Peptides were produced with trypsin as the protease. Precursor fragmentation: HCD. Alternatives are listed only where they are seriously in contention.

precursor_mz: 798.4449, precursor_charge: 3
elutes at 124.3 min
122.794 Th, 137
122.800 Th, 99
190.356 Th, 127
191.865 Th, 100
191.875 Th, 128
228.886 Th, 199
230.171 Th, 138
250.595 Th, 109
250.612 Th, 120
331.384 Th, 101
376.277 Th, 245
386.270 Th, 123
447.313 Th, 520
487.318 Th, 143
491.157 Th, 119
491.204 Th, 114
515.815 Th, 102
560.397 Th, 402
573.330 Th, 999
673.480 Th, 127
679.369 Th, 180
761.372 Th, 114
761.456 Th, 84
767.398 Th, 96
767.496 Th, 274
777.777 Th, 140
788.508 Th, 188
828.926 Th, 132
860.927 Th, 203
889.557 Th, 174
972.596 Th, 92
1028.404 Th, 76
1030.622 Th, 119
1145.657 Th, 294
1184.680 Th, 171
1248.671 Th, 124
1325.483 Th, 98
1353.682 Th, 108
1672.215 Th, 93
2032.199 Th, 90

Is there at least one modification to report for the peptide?
Yes, this peptide carries a TMT 6/10/11-plex tag on the N-terminus, oxidation on M11 and a TMT 6/10/11-plex tag on K17.

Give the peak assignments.
- 573.330: b8++
- 447.313: y2
- 560.397: y3
- 1145.657: b8
- 376.277: y1
- 860.927: b13++
- 788.508: y5
- 679.369: b10++
- 889.557: y6
- 1184.680: y9-CH4SO
- 230.171: whole tag
- 673.480: y4
- 1248.671: y9
- 386.270: b1
- 1030.622: b7
- 515.815: b7++
- 972.596: y7-CH4SO

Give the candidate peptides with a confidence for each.
[TMT6plex]-RPLGTYLDPDM[Oxidation]TDILAK[TMT6plex] (confidence 0.99)

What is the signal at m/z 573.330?
The m/z 573.330 peak is b8++, meaning the first 8 residues (RPLGTYLD), charge 2+.

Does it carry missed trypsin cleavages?
No missed cleavages.